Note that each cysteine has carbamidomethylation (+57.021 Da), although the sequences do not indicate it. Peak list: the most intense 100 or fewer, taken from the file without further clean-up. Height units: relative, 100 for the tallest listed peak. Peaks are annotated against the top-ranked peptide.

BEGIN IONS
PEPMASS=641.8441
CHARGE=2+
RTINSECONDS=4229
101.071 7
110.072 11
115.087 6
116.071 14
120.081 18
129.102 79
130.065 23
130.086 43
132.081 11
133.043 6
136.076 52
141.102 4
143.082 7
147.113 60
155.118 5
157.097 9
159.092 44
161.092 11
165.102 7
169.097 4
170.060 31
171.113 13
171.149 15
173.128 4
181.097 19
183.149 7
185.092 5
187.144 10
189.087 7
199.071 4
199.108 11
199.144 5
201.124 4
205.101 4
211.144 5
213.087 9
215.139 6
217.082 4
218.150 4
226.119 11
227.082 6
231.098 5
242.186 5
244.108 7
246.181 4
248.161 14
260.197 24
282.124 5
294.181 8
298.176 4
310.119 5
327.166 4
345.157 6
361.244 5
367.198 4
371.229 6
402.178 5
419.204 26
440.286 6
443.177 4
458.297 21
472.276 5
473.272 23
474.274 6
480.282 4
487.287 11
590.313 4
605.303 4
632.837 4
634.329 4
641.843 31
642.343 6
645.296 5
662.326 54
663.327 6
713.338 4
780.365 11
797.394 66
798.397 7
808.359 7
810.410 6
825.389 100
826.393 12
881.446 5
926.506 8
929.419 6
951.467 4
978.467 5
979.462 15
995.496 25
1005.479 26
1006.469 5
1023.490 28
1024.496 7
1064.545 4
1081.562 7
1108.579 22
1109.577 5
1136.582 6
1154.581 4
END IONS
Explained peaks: 825.389 b7, 129.102 y1-H2O, 797.394 a7, 147.113 y1, 662.326 b6, 136.076 immonium Y, 130.086 y1-NH3, 641.843 p^2+, 1023.490 b9, 419.204 b3, 1005.479 b9-H2O, 995.496 a9, 260.197 y2, 1108.579 a10, 458.297 y4, 181.097 int. PT-H2O, 120.081 immonium F, 171.113 int. PT-CO, 826.393 b7 M+1, 199.108 int. PT, 187.144 int. TL-CO, 808.359 b7-NH3, 1024.496 b9 M+1, 798.397 a7 M+1, 642.343 p^2+ M+1, 1136.582 b10, 215.139 int. TL, 440.286 y4-H2O, 663.327 b6 M+1, 645.296 b6-NH3, 402.178 b3-NH3, 1006.469 b9-NH3, 361.244 y3, 1109.577 a10 M+1, 242.186 y2-H2O, 605.303 b5, 632.837 p-H2O^2+, 634.329 a6
Proposed peptide: RFDVSGYPTLK
How sure: 99%
Modifications: none | Formula: C59H91N15O17 | Theoretical neutral mass: 1281.6717 Da | Bonds covered: 7 of 10 | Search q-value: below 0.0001 | Precursor neutral mass: 1281.674 Da

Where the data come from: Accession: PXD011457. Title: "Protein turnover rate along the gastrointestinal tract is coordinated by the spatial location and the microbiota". Taxon: Mus musculus. Proteolysis was carried out with trypsin. Peptide fragmentation: HCD.